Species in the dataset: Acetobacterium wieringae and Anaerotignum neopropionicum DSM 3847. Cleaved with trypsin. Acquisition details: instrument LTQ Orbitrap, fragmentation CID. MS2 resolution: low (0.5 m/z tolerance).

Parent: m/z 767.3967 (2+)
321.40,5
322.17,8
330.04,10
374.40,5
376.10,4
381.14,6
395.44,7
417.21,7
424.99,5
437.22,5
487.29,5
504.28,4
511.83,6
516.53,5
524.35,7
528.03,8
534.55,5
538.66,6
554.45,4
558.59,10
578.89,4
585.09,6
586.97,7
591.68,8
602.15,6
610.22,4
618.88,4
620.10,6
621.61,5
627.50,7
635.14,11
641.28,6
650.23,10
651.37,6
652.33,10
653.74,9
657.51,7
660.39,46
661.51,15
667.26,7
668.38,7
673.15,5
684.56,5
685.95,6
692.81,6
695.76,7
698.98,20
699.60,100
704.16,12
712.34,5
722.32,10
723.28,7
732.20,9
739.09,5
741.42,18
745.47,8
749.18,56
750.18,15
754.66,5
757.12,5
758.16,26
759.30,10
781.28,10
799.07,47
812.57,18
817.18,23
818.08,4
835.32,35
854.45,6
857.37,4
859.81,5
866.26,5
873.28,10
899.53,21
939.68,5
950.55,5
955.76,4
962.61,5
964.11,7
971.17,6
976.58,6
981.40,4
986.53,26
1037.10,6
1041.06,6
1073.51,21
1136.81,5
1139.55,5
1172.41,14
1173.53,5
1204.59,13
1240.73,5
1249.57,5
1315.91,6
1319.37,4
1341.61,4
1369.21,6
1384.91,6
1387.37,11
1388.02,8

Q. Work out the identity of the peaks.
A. 487.29 (y5+), 699.60 (y7+), 812.57 (y8+), 899.53 (y9+), 986.53 (y10+), 1073.51 (y11+), 1204.59 (y12+), 330.04 (b3+), 635.14 (b6+), 722.32 (b7+), 835.32 (b8+), 704.16 (b7-H2O+), 817.18 (b8-H2O+), 758.16 (precursor-H2O++), 818.08 (b8-H2O+ iso1)

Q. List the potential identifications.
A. SEIMSSSIPDIGGIK
Match confidence: 99%

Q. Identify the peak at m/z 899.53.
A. Assignment for m/z 899.53: y9+, i.e. the last 9 residues (SIPDIGGIK), charge 1+.

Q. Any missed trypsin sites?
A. There are none.